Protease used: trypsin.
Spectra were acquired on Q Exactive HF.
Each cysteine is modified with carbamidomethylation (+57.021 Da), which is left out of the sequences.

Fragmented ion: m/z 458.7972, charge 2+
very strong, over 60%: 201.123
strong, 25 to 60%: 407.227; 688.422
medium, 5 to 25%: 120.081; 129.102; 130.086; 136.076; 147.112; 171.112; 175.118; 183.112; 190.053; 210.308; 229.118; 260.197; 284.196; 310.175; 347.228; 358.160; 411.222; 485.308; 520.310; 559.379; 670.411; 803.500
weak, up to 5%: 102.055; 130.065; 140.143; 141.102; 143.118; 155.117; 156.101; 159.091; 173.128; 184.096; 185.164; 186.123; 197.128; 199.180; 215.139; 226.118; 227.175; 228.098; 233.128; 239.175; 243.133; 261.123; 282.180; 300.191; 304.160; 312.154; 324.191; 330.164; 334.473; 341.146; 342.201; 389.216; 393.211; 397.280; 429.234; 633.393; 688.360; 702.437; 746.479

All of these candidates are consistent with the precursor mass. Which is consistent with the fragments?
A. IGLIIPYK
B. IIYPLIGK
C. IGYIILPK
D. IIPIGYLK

(A)
Tally of matched b and y ions: 10 for A, 3 for B, 4 for C and 4 for D.

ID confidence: very strong, 99%
Peaks accounted for: {"y1-H2O": 129.102, "y1-NH3": 130.086, "imm(Y)": 136.076, "a2": 143.118, "y1": 147.112, "b2": 171.112, "b3": 284.196, "y2": 310.175, "y3-H2O": 389.216, "b4": 397.280, "y3": 407.227, "y4": 520.310, "y5": 633.393, "y6": 746.479, "y7": 803.500}